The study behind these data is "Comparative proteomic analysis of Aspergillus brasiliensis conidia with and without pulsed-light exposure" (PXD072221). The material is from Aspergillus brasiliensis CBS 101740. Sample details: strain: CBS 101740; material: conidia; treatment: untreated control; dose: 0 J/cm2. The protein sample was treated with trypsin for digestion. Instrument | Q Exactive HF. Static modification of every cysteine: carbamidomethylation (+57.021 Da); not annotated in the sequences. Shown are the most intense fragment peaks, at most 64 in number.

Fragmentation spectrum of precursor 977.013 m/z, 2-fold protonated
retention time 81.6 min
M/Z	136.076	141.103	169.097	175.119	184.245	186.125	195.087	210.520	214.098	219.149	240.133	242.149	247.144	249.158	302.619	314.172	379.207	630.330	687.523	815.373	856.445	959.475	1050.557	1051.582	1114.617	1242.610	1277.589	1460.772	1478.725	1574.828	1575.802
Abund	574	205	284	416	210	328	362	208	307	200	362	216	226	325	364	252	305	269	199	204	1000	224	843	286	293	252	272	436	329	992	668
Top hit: LQHGGPEALPLFEELFR, strong
Chemical formula: C91H137N23O25 | Calculated monoisotopic mass: 1952.0156 Da
Peaks accounted for: 856.445 y15^2 | 1574.828 y14 | 1050.557 y8 | 1460.772 y12 | 175.119 y1 | 379.207 b3 | 314.172 internal EAL | 242.149 b2